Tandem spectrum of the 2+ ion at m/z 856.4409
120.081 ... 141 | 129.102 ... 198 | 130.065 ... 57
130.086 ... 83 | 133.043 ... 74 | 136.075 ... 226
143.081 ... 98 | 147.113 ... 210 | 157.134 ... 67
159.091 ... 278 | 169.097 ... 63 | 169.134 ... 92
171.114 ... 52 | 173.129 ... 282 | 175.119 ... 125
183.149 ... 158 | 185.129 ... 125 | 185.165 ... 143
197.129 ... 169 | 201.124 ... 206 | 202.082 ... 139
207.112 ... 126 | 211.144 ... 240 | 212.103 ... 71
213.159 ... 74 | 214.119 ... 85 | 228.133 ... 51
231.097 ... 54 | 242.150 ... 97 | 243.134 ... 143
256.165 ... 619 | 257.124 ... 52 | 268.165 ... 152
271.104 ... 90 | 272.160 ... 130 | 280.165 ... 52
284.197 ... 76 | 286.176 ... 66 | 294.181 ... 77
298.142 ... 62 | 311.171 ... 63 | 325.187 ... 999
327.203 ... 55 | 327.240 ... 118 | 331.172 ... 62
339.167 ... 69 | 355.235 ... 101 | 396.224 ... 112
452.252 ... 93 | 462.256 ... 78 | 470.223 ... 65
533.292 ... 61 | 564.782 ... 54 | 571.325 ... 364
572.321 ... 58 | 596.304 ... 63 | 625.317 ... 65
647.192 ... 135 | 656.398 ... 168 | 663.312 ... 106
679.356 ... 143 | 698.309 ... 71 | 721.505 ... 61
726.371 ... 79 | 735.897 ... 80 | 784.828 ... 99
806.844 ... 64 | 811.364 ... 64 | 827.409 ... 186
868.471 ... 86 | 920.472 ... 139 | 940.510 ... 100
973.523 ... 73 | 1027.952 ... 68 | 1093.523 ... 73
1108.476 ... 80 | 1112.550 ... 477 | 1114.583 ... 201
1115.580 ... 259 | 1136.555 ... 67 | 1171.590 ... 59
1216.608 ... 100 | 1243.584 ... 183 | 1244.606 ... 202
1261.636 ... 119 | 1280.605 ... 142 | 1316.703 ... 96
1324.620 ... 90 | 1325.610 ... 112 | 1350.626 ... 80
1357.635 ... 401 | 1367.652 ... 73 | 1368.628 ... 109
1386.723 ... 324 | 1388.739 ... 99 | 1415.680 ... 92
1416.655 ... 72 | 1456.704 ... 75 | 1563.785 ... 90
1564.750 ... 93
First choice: AALVNMGDLTTYDTVK
Estimated confidence: 99%
Mods: none
Monoisotopic mass: 1710.8498 Da
Precursor error: +10.2 ppm
Backbone bonds with an ion: 11 of 15
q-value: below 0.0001
Species: Mus musculus
Observed mass: 1710.867 Da
Order taken from the database: G7-D8, D13-V15
Annotated peaks: y(1)-H2O (129.102); y(1)-NH3 (130.086); imm Y (136.075); b(2) (143.081); y(1) (147.113); b(3) (256.165); internal ALV (284.197); internal LVN (327.203); a(4) (327.240); b(4) (355.235); b(5)-NH3 (452.252); y(4) (462.256); y(5) (625.317); y(6) (726.371); y(7) (827.409); y(8) (940.510); y(10) (1112.550); y(11) (1243.584); y(12) (1357.635); y(13) (1456.704)

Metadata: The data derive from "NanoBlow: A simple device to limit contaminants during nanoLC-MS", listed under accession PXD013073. The specimen is from Mus musculus. Sample conditions: material: brain tryptic digest; dose: 100 ng peptide injected. Protease: trypsin. Fragmentation: HCD; instrument: Q Exactive.